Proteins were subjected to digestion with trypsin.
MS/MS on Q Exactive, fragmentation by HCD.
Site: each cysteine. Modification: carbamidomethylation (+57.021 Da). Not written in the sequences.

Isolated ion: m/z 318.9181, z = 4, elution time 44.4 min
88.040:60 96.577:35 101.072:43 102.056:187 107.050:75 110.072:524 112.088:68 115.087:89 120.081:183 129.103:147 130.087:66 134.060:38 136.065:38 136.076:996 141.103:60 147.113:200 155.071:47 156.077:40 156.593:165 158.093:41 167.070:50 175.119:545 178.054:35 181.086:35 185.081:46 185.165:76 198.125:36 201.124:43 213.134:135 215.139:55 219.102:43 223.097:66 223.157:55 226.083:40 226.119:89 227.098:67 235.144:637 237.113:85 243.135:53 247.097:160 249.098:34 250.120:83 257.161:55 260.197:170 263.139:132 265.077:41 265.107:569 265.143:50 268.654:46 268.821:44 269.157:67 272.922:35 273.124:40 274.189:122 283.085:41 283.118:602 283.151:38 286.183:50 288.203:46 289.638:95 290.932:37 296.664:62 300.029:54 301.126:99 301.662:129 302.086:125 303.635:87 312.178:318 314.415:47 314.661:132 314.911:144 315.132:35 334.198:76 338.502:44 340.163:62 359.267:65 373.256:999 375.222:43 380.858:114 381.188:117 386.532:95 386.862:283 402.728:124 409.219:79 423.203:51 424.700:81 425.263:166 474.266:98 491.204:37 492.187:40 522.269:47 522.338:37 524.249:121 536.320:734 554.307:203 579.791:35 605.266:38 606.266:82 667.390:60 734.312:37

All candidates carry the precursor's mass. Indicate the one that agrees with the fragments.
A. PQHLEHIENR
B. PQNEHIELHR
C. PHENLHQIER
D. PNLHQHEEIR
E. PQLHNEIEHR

PQNEHIELHR, choice B. Compare the matched b and y ions: 2 for A, 15 for B, 1 for C, 2 for D and 5 for E.

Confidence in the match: 0.99
Peaks accounted for: 175.119 y1+, 312.178 y2+, 156.593 y2++, 425.263 y3+, 213.134 y3++, 554.307 y4+, 667.390 y5+, 334.198 y5++, 402.728 y6++, 268.821 y6+++, 226.119 b2+, 340.163 b3+, 606.266 b5+, 303.635 b5++, 424.700 b7++, 158.093 y1-NH3+, 268.654 y4-H2O++, 579.791 y9-NH3++, 198.125 a2+, 314.415 prec-H2O++++, 314.661 prec-NH3++++, 101.072 imm(Q), 102.056 imm(E), 110.072 imm(H), 112.088 imm(R-NH3), 314.911 prec-NH3++++ isotope